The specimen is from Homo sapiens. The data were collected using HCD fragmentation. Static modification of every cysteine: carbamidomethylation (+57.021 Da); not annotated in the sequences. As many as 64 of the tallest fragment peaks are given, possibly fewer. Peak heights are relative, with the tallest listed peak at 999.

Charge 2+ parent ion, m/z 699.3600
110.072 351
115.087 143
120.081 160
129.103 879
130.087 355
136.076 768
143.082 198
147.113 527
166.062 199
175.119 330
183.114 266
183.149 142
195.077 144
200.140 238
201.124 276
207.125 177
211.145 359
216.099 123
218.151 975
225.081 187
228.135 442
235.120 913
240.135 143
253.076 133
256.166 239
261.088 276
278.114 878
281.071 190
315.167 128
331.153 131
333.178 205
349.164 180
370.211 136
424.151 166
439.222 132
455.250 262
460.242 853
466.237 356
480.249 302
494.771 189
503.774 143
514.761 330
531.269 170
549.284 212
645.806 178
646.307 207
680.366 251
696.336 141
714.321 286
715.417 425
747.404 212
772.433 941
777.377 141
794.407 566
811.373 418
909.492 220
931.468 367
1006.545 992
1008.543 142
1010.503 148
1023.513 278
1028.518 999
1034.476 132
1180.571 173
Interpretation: AALNPHNTVFDAK
Reliability: firm, 99%
Calculated monoisotopic mass: 1396.7099 Da | Residues whose order the peaks leave open: T8-V9
Ion assignments: y1 +K 147.113 | y2 +A 218.151 | y3 +D 333.178 | y4 +F 480.249 | y6 +TV 680.366 | y7 +N 794.407 | y8 +H 931.468 | y8^2 466.237 | y9 +P 1028.518 | y9^2 514.761 | b2 +AA 143.082 | b3 +L 256.166 | b4 +N 370.211 | b11 1180.571 | y1-H2O 129.103 | y1-NH3 130.087 | y2-H2O 200.140 | y2-NH3 201.124 | y3-H2O 315.167 | y7-NH3 777.377 | y9-H2O 1010.503 | a2 115.087 | int. NPH 349.164 | imm. H 110.072 | imm. F 120.081